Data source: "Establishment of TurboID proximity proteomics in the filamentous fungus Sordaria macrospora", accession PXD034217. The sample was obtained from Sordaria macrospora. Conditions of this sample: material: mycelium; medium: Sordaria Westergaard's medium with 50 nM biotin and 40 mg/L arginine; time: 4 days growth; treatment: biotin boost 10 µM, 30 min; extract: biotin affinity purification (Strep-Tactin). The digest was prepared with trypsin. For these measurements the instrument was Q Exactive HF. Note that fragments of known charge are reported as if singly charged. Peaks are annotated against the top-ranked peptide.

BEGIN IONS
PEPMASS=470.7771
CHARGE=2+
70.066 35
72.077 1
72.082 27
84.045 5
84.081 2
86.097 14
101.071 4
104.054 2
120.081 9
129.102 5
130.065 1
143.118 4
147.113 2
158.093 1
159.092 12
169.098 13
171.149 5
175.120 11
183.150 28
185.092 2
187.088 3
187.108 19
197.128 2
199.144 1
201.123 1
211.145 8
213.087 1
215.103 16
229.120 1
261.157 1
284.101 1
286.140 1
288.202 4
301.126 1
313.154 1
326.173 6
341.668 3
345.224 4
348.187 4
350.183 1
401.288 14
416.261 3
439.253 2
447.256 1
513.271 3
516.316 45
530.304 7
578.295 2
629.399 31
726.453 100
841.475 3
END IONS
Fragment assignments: y1 175.120 | y2 288.202 | y3 401.288 | y4 516.316 | y5 629.399 | y6 726.453 | y7 841.475 | b2 215.103 | y1-NH3 158.093 | a2 187.108 | PL-CO internal 183.150 | DP-CO internal 185.092 | LD-CO internal 201.123 | PL internal 211.145 | DP internal 213.087 | LD internal 229.120 | DPL internal 326.173 | PLDI internal 439.253 | immonium P 70.066 | immonium V 72.082 | immonium L/I 86.097
Ranking:
- VDPLDILR | 0.99
Modifications: none; Elemental formula: C42H73N11O13; Calculated mass: 939.5389 Da; Precursor mass error: +0.8 ppm; Intensity explained: 78%; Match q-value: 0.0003; Residues whose order the peaks leave open: none